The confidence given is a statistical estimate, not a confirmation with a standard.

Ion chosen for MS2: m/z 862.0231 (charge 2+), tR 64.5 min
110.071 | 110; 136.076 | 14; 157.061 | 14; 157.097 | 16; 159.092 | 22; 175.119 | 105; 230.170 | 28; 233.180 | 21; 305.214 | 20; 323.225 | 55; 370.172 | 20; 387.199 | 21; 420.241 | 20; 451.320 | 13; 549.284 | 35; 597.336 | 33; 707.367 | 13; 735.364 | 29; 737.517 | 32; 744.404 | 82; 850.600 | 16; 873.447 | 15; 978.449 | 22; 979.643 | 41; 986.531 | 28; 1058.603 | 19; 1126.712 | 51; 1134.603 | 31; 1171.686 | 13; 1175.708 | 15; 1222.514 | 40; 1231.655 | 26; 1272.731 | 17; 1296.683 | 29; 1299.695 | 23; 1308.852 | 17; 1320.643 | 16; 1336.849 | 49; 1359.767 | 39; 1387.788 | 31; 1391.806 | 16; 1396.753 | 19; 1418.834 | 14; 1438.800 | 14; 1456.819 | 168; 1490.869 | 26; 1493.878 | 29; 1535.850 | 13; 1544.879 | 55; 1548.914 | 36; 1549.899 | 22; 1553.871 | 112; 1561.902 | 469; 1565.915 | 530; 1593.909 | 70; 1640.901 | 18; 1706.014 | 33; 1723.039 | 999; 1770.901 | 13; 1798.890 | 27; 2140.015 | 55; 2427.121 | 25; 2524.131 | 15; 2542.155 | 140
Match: [TMTpro]-K[TMTpro]IEFPLPDR
Estimated confidence: fairly confident, 90%
Mods: a TMTpro tag on the N-terminus and a TMTpro tag on K1; Calculated mass: 1722.0325 Da; Precursor mass error: -0.5 ppm; Explained intensity: 37%; Protein match: 26S proteasome regulatory subunit 6B (Psmc4, Q63570); Neutral mass: 1722.032 Da; Order taken from the database: P5-L6, P7-D8
Peaks accounted for: 175.119 y1; 305.214 intact tag; 370.172 y3-NH3; 387.199 y3; 597.336 y5; 737.517 b1; 744.404 y6; 850.600 b2; 873.447 y7; 979.643 b3; 986.531 y8; 1126.712 b4; 1308.852 a6; 1336.849 b6; 1723.039 parent

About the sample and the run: The sample originates from Rattus norvegicus. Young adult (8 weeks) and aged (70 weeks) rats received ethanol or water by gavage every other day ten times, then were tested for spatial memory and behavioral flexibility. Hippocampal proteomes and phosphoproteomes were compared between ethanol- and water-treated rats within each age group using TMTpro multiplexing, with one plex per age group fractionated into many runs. Recorded for this sample: material: hippocampus; time: aged (70 weeks old at start); tmt mix: ethanol gavage and water gavage rats; fraction: 12. Protease used: trypsin. Data acquired on Q Exactive HF.